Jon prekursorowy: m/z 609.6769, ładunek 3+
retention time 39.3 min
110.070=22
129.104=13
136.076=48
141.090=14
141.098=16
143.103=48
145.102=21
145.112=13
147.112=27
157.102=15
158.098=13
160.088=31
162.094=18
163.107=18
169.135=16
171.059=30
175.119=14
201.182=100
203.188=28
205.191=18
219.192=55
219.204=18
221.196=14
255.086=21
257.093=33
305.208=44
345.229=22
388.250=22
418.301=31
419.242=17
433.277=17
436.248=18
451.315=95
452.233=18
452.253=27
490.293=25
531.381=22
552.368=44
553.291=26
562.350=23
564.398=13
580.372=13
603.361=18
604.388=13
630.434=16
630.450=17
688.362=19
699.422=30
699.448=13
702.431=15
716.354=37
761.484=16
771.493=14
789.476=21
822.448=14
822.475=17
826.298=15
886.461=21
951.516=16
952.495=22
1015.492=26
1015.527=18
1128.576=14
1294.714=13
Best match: [+304.2054]-M[+15.9949]TYIGEIFTK[+304.2054]
Certainty: 0.99
Other candidates: nothing close
Chemical formula: C70[13C]14H135N17[15N]2O23S | Calculated mass: 1826.0109 Da | Bond coverage: 8 of 9 | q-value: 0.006 | Observed mass: 1826.009 Da | Order taken from the database: I4-G5
What each peak is:
110.070=22 [n/a]
129.104=13 [n/a]
136.076=48 [immonium Y]
141.090=14 [n/a]
141.098=16 [n/a]
143.103=48 [n/a]
145.102=21 [n/a]
145.112=13 [n/a]
147.112=27 [n/a]
157.102=15 [n/a]
158.098=13 [n/a]
160.088=31 [n/a]
162.094=18 [n/a]
163.107=18 [n/a]
169.135=16 [n/a]
171.059=30 [n/a]
175.119=14 [n/a]
201.182=100 [n/a]
203.188=28 [n/a]
205.191=18 [n/a]
219.192=55 [n/a]
219.204=18 [n/a]
221.196=14 [n/a]
255.086=21 [n/a]
257.093=33 [n/a]
305.208=44 [whole tag]
345.229=22 [n/a]
388.250=22 [n/a]
418.301=31 [n/a]
419.242=17 [n/a]
433.277=17 [n/a]
436.248=18 [n/a]
451.315=95 [y1]
452.233=18 [n/a]
452.253=27 [b1]
490.293=25 [n/a]
531.381=22 [n/a]
552.368=44 [y2]
553.291=26 [b2]
562.350=23 [n/a]
564.398=13 [n/a]
580.372=13 [n/a]
603.361=18 [n/a]
604.388=13 [n/a]
630.434=16 [n/a]
630.450=17 [n/a]
688.362=19 [a3]
699.422=30 [y3]
699.448=13 [n/a]
702.431=15 [n/a]
716.354=37 [b3]
761.484=16 [n/a]
771.493=14 [n/a]
789.476=21 [n/a]
822.448=14 [n/a]
822.475=17 [n/a]
826.298=15 [n/a]
886.461=21 [b5]
951.516=16 [n/a]
952.495=22 [n/a]
1015.492=26 [b6]
1015.527=18 [n/a]
1128.576=14 [b7]
1294.714=13 [n/a]

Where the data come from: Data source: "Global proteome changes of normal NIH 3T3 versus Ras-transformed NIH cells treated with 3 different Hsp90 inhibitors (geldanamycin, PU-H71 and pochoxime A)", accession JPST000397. Sample from Mus musculus. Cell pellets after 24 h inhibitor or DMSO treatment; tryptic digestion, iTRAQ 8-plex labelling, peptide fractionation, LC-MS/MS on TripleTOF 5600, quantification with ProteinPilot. Conditions of this sample: material: cultured fibroblast cells; time: 24 h treatment; medium: DMEM with 10% fetal bovine serum; mixed in run: normal NIH-3T3 and Ras-transformed NIH-3T3 cells treated with vehicle (DMSO), geldanamycin, PU-H71 or pochoxime A. The protein sample was treated with trypsin for digestion. Data were collected on TripleTOF 5600.